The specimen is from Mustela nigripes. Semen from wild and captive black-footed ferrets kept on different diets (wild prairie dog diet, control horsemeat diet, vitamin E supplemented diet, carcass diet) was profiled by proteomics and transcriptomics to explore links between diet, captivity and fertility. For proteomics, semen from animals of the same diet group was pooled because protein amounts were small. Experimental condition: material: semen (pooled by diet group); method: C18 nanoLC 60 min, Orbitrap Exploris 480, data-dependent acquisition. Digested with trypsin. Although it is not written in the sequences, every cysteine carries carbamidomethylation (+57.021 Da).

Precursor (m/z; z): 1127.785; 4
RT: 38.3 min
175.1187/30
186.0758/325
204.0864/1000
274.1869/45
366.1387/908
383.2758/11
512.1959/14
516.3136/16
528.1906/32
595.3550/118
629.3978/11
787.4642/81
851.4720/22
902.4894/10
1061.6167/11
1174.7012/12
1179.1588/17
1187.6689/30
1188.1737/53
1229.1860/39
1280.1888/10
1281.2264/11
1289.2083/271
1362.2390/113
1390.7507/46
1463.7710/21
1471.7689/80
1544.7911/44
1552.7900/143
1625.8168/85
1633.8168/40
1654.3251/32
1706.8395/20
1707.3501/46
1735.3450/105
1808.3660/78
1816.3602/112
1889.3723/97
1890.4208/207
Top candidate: LLRPDQQPIILAN[+2133.7717]DSAILEVR, very likely
PTMs: an N-glycan of composition HexNAc5Hex6Fuc1 on N13; Molecular formula: C187H315N35O91; Calculated monoisotopic mass: 4507.1097 Da; Explained intensity: 75%; From protein: Sperm acrosome membrane-associated protein 1 (SPACA1, A0A8U0N595); Protein positions: 199-219; Precursor neutral mass: 4507.111 Da; Order not shown by the fragments: L1-R3, P4-D5, P8-I9, L11-N13, S15-A16, L18-E19
Assignments: 175.1187 y1, 274.1869 y2, 516.3136 y4, 629.3978 y5, 787.4642 y7, 902.4894 y8, 383.2758 b3, 595.3550 b5, 851.4720 b7, 1061.6167 b9, 1174.7012 b10, 186.0758 oxonium HexNAc-H2O, 204.0864 oxonium HexNAc, 366.1387 oxonium HexHexNAc, 512.1959 oxonium HexHexNAcFuc, 528.1906 oxonium Hex2HexNAc, 1187.6689 Y0++, 1289.2083 Y1++, 1362.2390 Y1+Fuc++, 1390.7507 Y2++, 1463.7710 Y2+Fuc++, 1471.7689 Y3++, 1188.1737 Y0++ iso1